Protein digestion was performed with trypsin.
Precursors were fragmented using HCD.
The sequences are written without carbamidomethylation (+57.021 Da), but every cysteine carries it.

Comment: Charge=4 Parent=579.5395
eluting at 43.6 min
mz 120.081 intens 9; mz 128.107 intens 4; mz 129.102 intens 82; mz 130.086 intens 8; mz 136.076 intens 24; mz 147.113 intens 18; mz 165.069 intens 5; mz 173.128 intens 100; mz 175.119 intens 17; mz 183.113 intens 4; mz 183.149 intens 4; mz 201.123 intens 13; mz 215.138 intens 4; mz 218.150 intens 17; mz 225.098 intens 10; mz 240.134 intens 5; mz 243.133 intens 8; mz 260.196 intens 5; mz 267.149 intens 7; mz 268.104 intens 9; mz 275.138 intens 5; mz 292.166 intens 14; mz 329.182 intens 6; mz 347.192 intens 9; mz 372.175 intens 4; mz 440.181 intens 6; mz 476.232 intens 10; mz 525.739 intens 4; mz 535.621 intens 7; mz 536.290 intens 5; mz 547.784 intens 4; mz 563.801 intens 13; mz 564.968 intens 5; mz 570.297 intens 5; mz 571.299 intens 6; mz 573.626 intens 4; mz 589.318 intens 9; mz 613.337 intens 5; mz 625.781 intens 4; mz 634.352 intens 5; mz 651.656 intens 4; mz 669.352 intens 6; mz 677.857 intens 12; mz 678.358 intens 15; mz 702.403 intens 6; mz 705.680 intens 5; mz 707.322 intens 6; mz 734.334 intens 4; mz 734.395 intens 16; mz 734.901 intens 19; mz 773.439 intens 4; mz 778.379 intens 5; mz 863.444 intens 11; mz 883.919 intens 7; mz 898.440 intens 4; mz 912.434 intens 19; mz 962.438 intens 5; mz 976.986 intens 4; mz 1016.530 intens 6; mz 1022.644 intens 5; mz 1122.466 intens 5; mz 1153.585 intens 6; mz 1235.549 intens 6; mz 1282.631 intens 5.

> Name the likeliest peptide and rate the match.
TVYKGPNCIEHNEALLEEAK (0.99)

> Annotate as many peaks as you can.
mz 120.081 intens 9 none; mz 128.107 intens 4 none; mz 129.102 intens 82 y1-H2O; mz 130.086 intens 8 y1-NH3; mz 136.076 intens 24 imm. Y; mz 147.113 intens 18 y1; mz 165.069 intens 5 none; mz 173.128 intens 100 a2; mz 175.119 intens 17 none; mz 183.113 intens 4 b2-H2O; mz 183.149 intens 4 none; mz 201.123 intens 13 b2; mz 215.138 intens 4 internal IE-CO; mz 218.150 intens 17 y2; mz 225.098 intens 10 none; mz 240.134 intens 5 none; mz 243.133 intens 8 internal IE; mz 260.196 intens 5 none; mz 267.149 intens 7 none; mz 268.104 intens 9 none; mz 275.138 intens 5 none; mz 292.166 intens 14 internal YK; mz 329.182 intens 6 y3-H2O; mz 347.192 intens 9 y3; mz 372.175 intens 4 internal LEE; mz 440.181 intens 6 none; mz 476.232 intens 10 y4; mz 525.739 intens 4 none; mz 535.621 intens 7 none; mz 536.290 intens 5 none; mz 547.784 intens 4 none; mz 563.801 intens 13 none; mz 564.968 intens 5 none; mz 570.297 intens 5 none; mz 571.299 intens 6 none; mz 573.626 intens 4 none; mz 589.318 intens 9 y5; mz 613.337 intens 5 none; mz 625.781 intens 4 none; mz 634.352 intens 5 none; mz 651.656 intens 4 none; mz 669.352 intens 6 none; mz 677.857 intens 12 none; mz 678.358 intens 15 none; mz 702.403 intens 6 y6; mz 705.680 intens 5 y18³⁺; mz 707.322 intens 6 b12²⁺; mz 734.334 intens 4 none; mz 734.395 intens 16 none; mz 734.901 intens 19 none; mz 773.439 intens 4 y7; mz 778.379 intens 5 y13²⁺; mz 863.444 intens 11 none; mz 883.919 intens 7 y15²⁺; mz 898.440 intens 4 none; mz 912.434 intens 19 y16²⁺; mz 962.438 intens 5 none; mz 976.986 intens 4 none; mz 1016.530 intens 6 y9; mz 1022.644 intens 5 none; mz 1122.466 intens 5 none; mz 1153.585 intens 6 y10; mz 1235.549 intens 6 none; mz 1282.631 intens 5 y11.

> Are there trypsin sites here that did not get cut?
Yes, 1; the enzyme did not cut after K4.

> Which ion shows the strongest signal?
For m/z 173.128, the assignment is a2: the first 2 residues (TV), charge 1+, minus CO.

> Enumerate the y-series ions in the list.
y1, y2, y3, y4, y5, y6, y7, y9, y10, y11, y13, y15, y16 and y18.

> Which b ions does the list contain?
b2 and b12.